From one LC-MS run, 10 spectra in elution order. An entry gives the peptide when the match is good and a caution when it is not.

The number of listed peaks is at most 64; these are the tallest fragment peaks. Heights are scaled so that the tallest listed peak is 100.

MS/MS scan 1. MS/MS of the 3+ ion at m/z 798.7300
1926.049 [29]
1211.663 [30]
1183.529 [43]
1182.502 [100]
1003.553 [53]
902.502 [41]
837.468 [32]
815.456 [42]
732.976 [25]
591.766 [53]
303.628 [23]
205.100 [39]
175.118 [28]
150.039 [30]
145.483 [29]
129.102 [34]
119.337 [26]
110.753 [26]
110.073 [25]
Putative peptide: KTAAGVM[+15.9949]PSAPAIPGTNMYNTER isolated at M+1
Confidence: 0.60
Measured neutral mass: 2393.168 Da (M+1 peak)
Peak annotations:
ion	m/z
y1 +R	175.118
y10	1182.502
y10++	591.766
b13	1211.663

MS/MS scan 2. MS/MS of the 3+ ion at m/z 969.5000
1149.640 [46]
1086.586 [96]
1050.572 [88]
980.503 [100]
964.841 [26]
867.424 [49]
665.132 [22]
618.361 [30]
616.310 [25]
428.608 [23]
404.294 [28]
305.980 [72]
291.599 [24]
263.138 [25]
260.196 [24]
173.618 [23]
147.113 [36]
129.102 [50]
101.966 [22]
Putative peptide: NPQREEIIGNGEQQYVYLKDGDVIK isolated at M+1
Confidence: 0.75
Not ruled out: NPQREEIIGN[+0.9840]GEQQYVYLKDGDVIK 0.10
Measured neutral mass: 2905.478 Da (M+1 peak)
Peak annotations (best match):
ion	m/z
y1 +K	147.113
y2 +I	260.196
y9	1050.572
y10 +V	1149.640
b7	867.424
b8 +I	980.503
y1-H2O	129.102
int YV	263.138

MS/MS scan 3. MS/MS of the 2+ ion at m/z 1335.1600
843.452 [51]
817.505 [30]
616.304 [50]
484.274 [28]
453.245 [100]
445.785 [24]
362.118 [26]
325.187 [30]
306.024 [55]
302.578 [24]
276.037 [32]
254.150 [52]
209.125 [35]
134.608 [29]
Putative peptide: [+26.0157]-VQAQYPGVC[+57.0215]INNEVVEPSAEQIAK
Confidence: 0.40
Measured neutral mass: 2668.305 Da
Peak annotations:
ion	m/z
y8	843.452
b2 +[+26.0157]-VQ	254.150
b3 +A	325.187
b4 +Q	453.245
b5 +Y	616.304

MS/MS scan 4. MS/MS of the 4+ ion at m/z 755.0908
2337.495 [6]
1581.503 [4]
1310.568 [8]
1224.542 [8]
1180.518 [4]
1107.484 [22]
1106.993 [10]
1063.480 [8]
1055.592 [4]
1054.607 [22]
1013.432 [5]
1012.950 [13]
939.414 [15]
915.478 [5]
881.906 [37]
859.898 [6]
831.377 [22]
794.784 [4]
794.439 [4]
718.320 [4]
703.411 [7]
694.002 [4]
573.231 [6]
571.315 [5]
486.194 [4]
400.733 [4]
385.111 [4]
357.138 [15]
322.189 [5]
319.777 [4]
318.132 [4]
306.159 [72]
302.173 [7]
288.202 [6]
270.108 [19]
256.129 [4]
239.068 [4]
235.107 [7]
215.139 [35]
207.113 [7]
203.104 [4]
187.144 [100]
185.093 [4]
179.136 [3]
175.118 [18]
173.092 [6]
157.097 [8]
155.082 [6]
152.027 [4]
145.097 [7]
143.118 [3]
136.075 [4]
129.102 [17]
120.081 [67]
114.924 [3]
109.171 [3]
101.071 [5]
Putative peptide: TLSPGDSFSTFDTPYCRVGLGICYDM[+15.9949]R
Confidence: 0.70
Not ruled out: TLSPGDSFSTFDTP[+15.9949]YCRVGLGICYDMR 0.15
Measured neutral mass: 3016.334 Da
Peak annotations (best match):
ion	m/z
y1 +R	175.118
y14++	831.377
y15++ +T	881.906
y16++ +D	939.414
y17++ +F	1012.950
y18++ +T	1063.480
y19++ +S	1106.993
y20++ +F	1180.518
b2 +TL	215.139
b3 +S	302.173
a2	187.144
int VG-CO	129.102
int PG	155.082
int VG	157.097
int SP	185.093
int SF-CO	207.113
int SF	235.107
int PGD	270.108
int SPGD	357.138
F immonium	120.081
Y immonium	136.075

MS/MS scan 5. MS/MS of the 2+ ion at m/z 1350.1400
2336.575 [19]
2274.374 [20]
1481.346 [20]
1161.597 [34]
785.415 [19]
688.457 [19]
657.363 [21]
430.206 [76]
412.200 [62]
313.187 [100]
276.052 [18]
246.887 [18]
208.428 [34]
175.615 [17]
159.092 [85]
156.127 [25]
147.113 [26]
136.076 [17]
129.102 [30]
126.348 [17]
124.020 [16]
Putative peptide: GVWSMPSKYSEEGVYNVQYSFIK isolated at M+1
Confidence: 0.60
Measured neutral mass: 2698.265 Da (M+1 peak)
Peak annotations:
ion	m/z
y1 +K	147.113
y5	657.363
y6 +Q	785.415
y9 +YNV	1161.597
b4	430.206
b4-H2O	412.200
a2	129.102
int PSK	313.187
Y immonium	136.076
W immonium	159.092

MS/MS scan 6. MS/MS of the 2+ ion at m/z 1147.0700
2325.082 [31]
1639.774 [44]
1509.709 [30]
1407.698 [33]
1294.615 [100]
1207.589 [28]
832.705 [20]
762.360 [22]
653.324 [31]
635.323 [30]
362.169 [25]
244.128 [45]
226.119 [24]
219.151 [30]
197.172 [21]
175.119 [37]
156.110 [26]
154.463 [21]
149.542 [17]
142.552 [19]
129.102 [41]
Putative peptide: VFDKYMTISGFQIEETIDR isolated at M+1
Confidence: 0.90
Chemical formula: C103H158N24O33S
Measured neutral mass: 2292.125 Da (M+1 peak)
Peak annotations:
ion	m/z
y1 +R	175.119
y6	762.360
y10	1207.589
y11 +S	1294.615
y12 +I	1407.698
y14 +MT	1639.774
b3 +VFD	362.169
b5 +KY	653.324
b5-H2O	635.323
a2	219.151
int DK	244.128

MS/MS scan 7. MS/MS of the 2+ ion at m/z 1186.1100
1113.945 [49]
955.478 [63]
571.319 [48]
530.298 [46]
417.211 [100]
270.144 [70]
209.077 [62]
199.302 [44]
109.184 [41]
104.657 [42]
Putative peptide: [+42.0106]-INFLVNNGGGQFLSPAEHISSK
Confidence: 0.35
Measured neutral mass: 2370.205 Da
Peak annotations:
ion	m/z
y5	571.319
y9	955.478
b2 +[+42.0106]-IN	270.144
b3 +F	417.211
b4 +L	530.298

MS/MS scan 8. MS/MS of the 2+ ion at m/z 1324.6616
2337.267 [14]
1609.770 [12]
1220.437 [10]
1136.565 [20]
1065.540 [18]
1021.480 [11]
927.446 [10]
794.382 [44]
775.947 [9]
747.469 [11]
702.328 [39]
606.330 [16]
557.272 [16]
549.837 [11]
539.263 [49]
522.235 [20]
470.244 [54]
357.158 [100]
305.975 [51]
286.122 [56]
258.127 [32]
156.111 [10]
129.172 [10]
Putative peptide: [+26.0157]-QMALSYFTATTTAVATAVGMNMLTK
Confidence: 0.40
Measured neutral mass: 2647.309 Da
Peak annotations:
ion	m/z
y5	606.330
y7 +GM	794.382
y10 +TAV	1065.540
y11 +A	1136.565
b2 +[+26.0157]-QM	286.122
b3 +A	357.158
b4 +L	470.244
b5 +S	557.272
b5-H2O	539.263
b6-H2O	702.328
b9-H2O	1021.480
a2	258.127

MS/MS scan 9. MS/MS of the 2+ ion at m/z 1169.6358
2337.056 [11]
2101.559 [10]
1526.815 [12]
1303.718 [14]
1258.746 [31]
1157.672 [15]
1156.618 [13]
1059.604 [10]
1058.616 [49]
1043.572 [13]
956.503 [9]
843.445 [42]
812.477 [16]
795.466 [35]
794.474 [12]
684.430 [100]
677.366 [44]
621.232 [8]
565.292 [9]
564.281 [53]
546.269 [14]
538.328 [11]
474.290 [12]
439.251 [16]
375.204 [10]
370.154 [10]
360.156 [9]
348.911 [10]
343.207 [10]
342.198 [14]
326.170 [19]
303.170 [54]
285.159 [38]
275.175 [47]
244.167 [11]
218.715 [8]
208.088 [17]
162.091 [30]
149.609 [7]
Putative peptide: [+42.0106]-FLFGGLAGM[+15.9949]GATVFVQPLDLVK
Confidence: 0.40
Measured neutral mass: 2337.257 Da
Peak annotations:
ion	m/z
y4	474.290
y6 +PL	684.430
y7 +Q	812.477
y9 +FV	1058.616
y10 +V	1157.672
y11 +T	1258.746
b2 +[+42.0106]-FL	303.170
b5 +FGG	564.281
b6 +L	677.366
y7-H2O	794.474
y7-NH3	795.466
b2-H2O	285.159
b5-H2O	546.269
a1	162.091
a2	275.175
int PLD	326.170
int FVQ	375.204
int PLDL	439.251

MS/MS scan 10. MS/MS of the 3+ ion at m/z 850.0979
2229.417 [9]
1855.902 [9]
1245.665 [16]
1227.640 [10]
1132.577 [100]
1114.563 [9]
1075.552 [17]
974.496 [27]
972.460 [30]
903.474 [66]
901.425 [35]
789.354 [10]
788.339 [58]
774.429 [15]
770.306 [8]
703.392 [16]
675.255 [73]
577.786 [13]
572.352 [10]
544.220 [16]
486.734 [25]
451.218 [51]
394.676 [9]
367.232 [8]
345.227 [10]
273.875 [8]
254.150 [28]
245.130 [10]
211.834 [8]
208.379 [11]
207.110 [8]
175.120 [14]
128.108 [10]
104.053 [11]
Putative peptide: [+42.0106]-IC[+57.0215]NNMLLAISMIGTAEAMNLGIR
Confidence: 0.85
Chemical formula: C107H186N30O33S4
Precursor error: +1.5 ppm
Measured neutral mass: 2547.272 Da
Peak annotations:
ion	m/z
y1 +R	175.120
y3 +GI	345.227
y5 +NL	572.352
y6 +M	703.392
y7 +A	774.429
y8 +E	903.474
y9 +A	974.496
y10 +T	1075.552
y11 +G	1132.577
y12 +I	1245.665
b4	544.220
b5 +M	675.255
b6 +L	788.339
b7 +L	901.425
b8 +A	972.460
y11-H2O	1114.563
y12-H2O	1227.640
a1	128.108
int ML	245.130
M immonium	104.053

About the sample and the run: The sample is from Homo sapiens. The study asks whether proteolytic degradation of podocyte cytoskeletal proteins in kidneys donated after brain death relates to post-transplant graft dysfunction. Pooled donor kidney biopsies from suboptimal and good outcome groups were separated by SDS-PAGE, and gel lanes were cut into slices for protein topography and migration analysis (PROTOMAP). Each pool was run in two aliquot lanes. Experimental condition: run type: fraction series; material: kidney cortex biopsy, pooled; fraction: gel slice 17. Protein digestion was performed with trypsin. Data acquired on Q Exactive HF.